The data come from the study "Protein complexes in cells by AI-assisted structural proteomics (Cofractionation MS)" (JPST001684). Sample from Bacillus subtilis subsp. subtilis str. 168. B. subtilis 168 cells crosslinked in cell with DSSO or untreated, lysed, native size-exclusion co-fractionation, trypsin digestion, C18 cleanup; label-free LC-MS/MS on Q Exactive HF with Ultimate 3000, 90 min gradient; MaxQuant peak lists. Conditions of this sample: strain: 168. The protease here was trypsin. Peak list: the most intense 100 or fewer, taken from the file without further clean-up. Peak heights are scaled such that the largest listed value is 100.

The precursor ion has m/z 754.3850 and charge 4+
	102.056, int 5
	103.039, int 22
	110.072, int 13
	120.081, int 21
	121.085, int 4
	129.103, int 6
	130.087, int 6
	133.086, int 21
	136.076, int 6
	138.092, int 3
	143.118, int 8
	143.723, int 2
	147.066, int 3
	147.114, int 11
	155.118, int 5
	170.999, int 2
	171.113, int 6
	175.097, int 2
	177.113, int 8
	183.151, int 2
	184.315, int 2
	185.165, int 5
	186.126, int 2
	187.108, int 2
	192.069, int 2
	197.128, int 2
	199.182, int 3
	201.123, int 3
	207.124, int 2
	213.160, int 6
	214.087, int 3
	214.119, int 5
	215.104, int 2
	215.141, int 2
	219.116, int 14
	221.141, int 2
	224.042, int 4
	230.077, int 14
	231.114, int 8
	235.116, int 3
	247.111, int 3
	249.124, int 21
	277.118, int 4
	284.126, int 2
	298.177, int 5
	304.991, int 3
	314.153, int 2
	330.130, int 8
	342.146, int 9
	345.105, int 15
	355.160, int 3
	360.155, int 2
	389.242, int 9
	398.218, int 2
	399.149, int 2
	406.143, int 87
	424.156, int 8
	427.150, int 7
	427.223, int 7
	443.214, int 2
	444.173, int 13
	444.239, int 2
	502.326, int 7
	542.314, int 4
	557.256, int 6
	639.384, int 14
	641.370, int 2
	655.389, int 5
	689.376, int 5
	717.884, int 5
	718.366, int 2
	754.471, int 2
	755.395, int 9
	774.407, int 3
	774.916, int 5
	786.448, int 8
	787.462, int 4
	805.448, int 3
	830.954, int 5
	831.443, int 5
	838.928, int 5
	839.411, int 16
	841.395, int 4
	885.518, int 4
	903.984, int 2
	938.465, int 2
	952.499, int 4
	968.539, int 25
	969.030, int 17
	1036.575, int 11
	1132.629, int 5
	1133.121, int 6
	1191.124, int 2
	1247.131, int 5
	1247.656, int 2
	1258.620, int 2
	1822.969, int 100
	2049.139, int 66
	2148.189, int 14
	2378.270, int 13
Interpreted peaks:
147.114	y1 +K
389.242	y3 +LE
502.326	y4 +L
639.384	y5 +H
786.448	y6 +F
885.518	y7 +V
1822.969	y15
968.539	y16^2+ +I
2049.139	y17 +L
2148.189	y18 +V
2378.270	y20 +DD
831.443	y21^3+ +N
277.118	b2 +EF
424.156	b3 +M[Oxidation]
129.103	y1-18
130.087	y1-17
360.155	b3-64
406.143	b3-18
102.056	a1
249.124	a2
185.165	internal-VL-28
186.126	internal-VN-28
187.108	internal-DV-28
213.160	internal-VL
214.119	internal-VN
215.104	internal-DV
219.116	internal-M[Oxidation]V-28
230.077	internal-ND
247.111	internal-M[Oxidation]V
330.130	internal-DDV
345.105	internal-NDD
398.218	internal-FHL
443.214	internal-DDVL
444.173	internal-VNDD
110.072	Imm-H
120.081	Imm-F
121.085	Imm-F isotope
Putative peptide: EFM[Oxidation]VNDDVLIPRPETEEVVFHLLEK
P(correct): 99%
Other candidates: nothing close
Modifications: oxidation on M3
Intensity explained: 64%
Bonds covered: 14 of 24
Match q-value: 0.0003
Protein match: Release factor glutamine methyltransferase (prmC, P45873)
Observed mass: 3013.511 Da
Residues the ladder does not order: E1-F2, P11-V18, L23-E24